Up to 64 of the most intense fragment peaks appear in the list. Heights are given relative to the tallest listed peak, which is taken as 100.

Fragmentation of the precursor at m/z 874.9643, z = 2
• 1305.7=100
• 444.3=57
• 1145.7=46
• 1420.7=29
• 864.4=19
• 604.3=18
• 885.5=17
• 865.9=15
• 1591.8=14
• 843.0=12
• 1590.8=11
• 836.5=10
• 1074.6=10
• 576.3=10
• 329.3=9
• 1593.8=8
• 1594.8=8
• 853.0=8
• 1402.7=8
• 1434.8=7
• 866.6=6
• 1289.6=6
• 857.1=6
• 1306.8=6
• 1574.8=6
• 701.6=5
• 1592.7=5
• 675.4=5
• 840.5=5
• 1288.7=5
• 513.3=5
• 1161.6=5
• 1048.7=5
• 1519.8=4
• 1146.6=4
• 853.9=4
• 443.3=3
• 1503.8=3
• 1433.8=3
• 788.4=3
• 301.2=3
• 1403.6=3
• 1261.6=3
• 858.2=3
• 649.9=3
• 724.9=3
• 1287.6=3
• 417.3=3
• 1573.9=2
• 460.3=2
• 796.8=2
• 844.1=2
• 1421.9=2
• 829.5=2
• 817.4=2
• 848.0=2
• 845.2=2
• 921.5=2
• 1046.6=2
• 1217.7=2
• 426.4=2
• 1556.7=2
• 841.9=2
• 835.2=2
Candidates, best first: {"(+229.16)-VDC(+57.02)PYPLSQITAR": "99%"}
Modifications: a TMT 6/10/11-plex tag on the N-terminus and carbamidomethylation on C3
Calculated mass: 1747.9130 Da
Precursor mass error: +0.6 ppm
Backbone bonds with an ion: 11 of 12
Observed mass: 1747.914 Da
Stretches of unproven order: I10-T11
Assignments:
460.3 y4
675.4 y6 +SQ
788.4 y7 +L
885.5 y8 +P
1048.7 y9 +Y
1145.7 y10 +P
1305.7 y11 +C(+57.02)
1420.7 y12 +D
329.3 b1 +(+229.16)-V
444.3 b2 +D
604.3 b3 +C(+57.02)
864.4 b5 +PY
1074.6 b7 +PL
1161.6 b8 +S
1289.6 b9 +Q
1503.8 b11 +IT
1574.8 b12 +A
1287.6 y11-H2O
1288.7 y11-NH3
426.4 b2-H2O
1556.7 b12-H2O
301.2 a1
576.3 a3
836.5 a5
1046.6 a7
1261.6 a9
865.9 precursor-H2O²⁺
1146.6 y10 13C
1306.8 y11 13C
1421.9 y12 13C

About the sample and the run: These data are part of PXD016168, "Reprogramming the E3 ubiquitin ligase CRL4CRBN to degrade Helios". The sample analysed here came from Homo sapiens. Recorded for this sample: run type: fraction series; strain: Jurkat; material: cells; health: T-cell acute lymphoblastic leukemia cell line; time: 4 hours; tmt channels: vehicle (DMSO) x3, ALV1 1 µM, ALV2 1 µM; fraction: 7. Protease used: trypsin. MS/MS on Orbitrap Fusion Lumos, fragmentation by CID. The fragment scans are low resolution (about ±0.5 m/z).